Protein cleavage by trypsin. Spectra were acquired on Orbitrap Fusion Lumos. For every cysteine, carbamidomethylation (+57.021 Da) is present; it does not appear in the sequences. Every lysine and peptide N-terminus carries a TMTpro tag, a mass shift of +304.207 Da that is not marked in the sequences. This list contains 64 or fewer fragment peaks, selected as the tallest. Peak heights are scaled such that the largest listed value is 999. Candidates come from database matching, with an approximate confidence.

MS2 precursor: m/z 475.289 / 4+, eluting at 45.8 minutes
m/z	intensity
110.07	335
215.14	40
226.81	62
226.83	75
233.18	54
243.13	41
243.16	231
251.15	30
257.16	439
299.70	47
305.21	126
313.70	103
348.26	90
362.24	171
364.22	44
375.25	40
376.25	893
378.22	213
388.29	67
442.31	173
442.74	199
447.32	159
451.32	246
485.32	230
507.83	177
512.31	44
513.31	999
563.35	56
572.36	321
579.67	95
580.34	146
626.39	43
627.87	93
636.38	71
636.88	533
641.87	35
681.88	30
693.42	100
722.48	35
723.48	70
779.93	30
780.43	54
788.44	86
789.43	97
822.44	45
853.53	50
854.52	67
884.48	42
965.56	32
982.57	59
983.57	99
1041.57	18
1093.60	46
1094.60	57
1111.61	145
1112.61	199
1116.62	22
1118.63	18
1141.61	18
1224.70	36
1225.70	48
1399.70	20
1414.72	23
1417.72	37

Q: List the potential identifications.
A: AHIEEMKK - 99%

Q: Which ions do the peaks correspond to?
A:
- 110.07: imm H
- 215.14: IE-28 internal
- 243.13: IE internal
- 251.15: HI internal
- 257.16: b2^2
- 305.21: whole tag
- 313.70: b3^2
- 348.26: a1
- 376.25: b1
- 378.22: b4^2
- 442.31: y2^2
- 442.74: b5^2
- 451.32: y1
- 485.32: a2
- 507.83: y3^2
- 513.31: b2
- 563.35: y4-18^2
- 572.36: y4^2
- 626.39: b3
- 627.87: y5-18^2
- 636.88: y5^2
- 693.42: y6^2
- 822.44: EEMK internal
- 884.48: b5

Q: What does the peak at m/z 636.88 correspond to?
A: Ion y5^2 is the peak at m/z 636.88: the last 5 residues (EEMKK), charge 2+.

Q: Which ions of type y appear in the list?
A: y1, y2, y3, y4, y5 and y6.